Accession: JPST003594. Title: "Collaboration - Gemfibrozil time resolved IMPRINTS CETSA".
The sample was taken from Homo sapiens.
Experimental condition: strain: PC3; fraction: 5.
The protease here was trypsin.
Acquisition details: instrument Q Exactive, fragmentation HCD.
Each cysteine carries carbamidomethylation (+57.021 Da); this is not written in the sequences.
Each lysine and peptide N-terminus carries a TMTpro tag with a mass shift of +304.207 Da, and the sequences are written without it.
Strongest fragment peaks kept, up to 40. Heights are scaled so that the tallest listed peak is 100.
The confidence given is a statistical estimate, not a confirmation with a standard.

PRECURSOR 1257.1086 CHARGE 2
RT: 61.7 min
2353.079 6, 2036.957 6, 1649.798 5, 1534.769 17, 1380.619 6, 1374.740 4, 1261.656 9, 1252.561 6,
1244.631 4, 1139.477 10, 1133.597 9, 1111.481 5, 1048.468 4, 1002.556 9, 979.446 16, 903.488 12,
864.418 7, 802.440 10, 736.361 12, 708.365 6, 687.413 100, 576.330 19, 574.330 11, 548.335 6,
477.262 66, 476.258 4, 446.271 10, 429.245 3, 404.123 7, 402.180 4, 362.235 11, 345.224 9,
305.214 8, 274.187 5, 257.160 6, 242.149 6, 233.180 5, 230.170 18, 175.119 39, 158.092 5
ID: GDVCQDCIQMVTDIQTAVR (99%)
Modified residues: only the fixed ones; Elemental formula: C96[13C]7H174N28[15N]2O36S3; Calculated monoisotopic mass: 2512.2045 Da; Precursor error: -0.7 ppm; Cleavages seen: 18 of 18; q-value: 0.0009; Organism: Homo sapiens; Precursor neutral mass: 2512.203 Da; Termini: one end was not made by the enzyme
Ion assignments:
  175.119 y(1)
  274.187 y(2)
  345.224 y(3)
  446.271 y(4)
  574.330 y(5)
  687.413 y(6)
  802.440 y(7)
  903.488 y(8)
  1002.556 y(9)
  1133.597 y(10)
  1261.656 y(11)
  1374.740 y(12)
  1534.769 y(13)
  1649.798 y(14)
  2036.957 y(17)
  362.235 b(1)
  477.262 b(2)
  576.330 b(3)
  736.361 b(4)
  864.418 b(5)
  979.446 b(6)
  1139.477 b(7)
  1252.561 b(8)
  1380.619 b(9)
  158.092 y(1)-NH3
  257.160 y(2)-NH3
  429.245 y(4)-NH3
  1244.631 y(11)-NH3
  548.335 a(3)
  708.365 a(4)
  1111.481 a(7)
  242.149 IQ internal
  402.180 CIQ internal
  404.123 CQD internal
  305.214 cleaved tag